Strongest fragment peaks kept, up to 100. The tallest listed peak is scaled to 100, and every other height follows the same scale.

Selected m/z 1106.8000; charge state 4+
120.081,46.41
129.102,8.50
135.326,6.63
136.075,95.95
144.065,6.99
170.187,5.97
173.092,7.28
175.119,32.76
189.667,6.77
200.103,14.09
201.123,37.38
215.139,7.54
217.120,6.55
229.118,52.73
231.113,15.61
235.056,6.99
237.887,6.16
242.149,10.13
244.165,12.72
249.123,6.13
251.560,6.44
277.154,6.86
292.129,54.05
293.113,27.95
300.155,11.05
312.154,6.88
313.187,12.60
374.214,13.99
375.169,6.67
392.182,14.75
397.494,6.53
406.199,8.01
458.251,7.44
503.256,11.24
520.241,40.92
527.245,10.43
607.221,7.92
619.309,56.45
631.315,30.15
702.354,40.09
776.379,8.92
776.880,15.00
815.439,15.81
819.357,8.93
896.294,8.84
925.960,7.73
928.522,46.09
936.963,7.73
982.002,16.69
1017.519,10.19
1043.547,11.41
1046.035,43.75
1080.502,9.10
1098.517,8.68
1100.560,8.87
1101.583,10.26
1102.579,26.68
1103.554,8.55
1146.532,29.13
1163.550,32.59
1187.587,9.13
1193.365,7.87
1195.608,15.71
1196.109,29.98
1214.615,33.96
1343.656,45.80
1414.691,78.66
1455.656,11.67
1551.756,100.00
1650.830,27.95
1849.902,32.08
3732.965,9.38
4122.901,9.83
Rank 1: DLYQVSNTELYEIFTCLGELGAIAQVHAENGDIIAQEQAR as its M+2 isotope (prob. 98%)
Modified residues: none | Elemental formula: C193H301N51O66S | Precursor neutral mass: 4423.171 Da (M+2 peak)
Annotated peaks:
120.081,imm F
136.075,imm Y
175.119,y1
200.103,int(AQ)
201.123,a2
229.118,b2
231.113,int(FT-H2O)
242.149,int(LGA)
249.123,int(FT)
277.154,int(LY)
292.129,int(YQ)
293.113,int(YE)
300.155,int(LGE)
313.187,int(IAQ)
374.214,y3
375.169,int(TCLG)
392.182,b3
406.199,int(ELY)
503.256,y4
520.241,b4
619.309,b5
631.315,y5
702.354,y6
776.379,y14^2
776.880,y14^2 13C
815.439,y7
928.522,y8
982.002,y18^2
1017.519,y19^2
1043.547,y9
1046.035,y20^2
1100.560,y10
1102.579,y21^2
1146.532,b10-NH3
1163.550,b10
1195.608,y23^2
1196.109,y23^2 13C
1214.615,y11
1343.656,y12
1414.691,y13
1455.656,b12
1551.756,y14
1650.830,y15
1849.902,y17

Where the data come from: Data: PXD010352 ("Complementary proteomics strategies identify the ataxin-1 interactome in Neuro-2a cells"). Organism(s): Mus musculus. Experimental condition: strain: Neuro-2a; material: cell lysate pulldown; genotype: GFP-ataxin-1[85Q] expression; treatment: arsenite; dose: 300 uM; time: 1 h arsenite after 24 h transfection; extract: GFP-trap pulldown. For digestion, trypsin was used. MS instrument: Q Exactive.